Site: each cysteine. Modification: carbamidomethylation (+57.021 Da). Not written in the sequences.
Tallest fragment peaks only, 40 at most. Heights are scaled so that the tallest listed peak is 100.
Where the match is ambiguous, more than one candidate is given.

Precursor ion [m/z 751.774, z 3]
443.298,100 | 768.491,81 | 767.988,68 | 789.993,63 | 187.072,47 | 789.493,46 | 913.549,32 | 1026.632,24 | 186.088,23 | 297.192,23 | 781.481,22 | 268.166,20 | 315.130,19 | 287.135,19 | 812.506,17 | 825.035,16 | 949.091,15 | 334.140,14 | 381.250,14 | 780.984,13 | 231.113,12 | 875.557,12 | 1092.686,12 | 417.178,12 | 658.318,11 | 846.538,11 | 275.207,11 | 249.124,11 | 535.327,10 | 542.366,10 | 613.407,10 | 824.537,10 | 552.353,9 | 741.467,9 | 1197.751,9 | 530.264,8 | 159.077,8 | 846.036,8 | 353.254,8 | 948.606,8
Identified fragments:
y2 +KK	275.207
y4 +PA	443.298
y5 +V	542.366
y6 +A	613.407
y7 +Q	741.467
y8 +A	812.506
y9 +T	913.549
y10 +I	1026.632
y11 +K(carb)	1197.751
y15^2	789.493
y16^2 +L	846.036
b3 +GAG	186.088
b4 +E	315.130
y15-NH3^2	780.984
b7-H2O	658.318
a4	287.135
int LPG	268.166
int PAK	297.192
int GEF	334.140
int LPGL	381.250
int PGLLK(carb)	552.353
y15-NH3^2 M+1	781.481
y15^2 M+1	789.993
y16^2 M+1	846.538
Top candidate: GAGEFTLPGLLK(carb)ITAQAVPAKK (prob. 0.85) / anything else (prob. 0.15)
Modifications: carbamylation on K12
Molecular formula: C103H173N27O29
Monoisotopic mass: 2252.2893 Da

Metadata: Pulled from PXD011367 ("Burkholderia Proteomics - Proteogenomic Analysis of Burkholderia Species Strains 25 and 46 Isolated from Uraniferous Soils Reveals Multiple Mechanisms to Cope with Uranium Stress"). Species of origin: Burkholderia sp. H5.7(2011). Two Burkholderia strains isolated from uranium-contaminated soil were grown in microcosms with or without uranyl nitrate to study how they cope with uranium stress. Cell proteomes from treated and untreated cultures at day 1, the time of maximum uranium depletion, were compared by label-free shotgun proteomics alongside genome sequencing. Experimental condition: strain: SRS-46; genome: SAMN08567954; material: cells; treatment: untreated (no uranium); dose: 0 µM uranium; time: 1 day; medium: 4 M medium with 0.04% yeast extract. Proteins were proteolysed with trypsin. For these measurements the instrument was Q Exactive.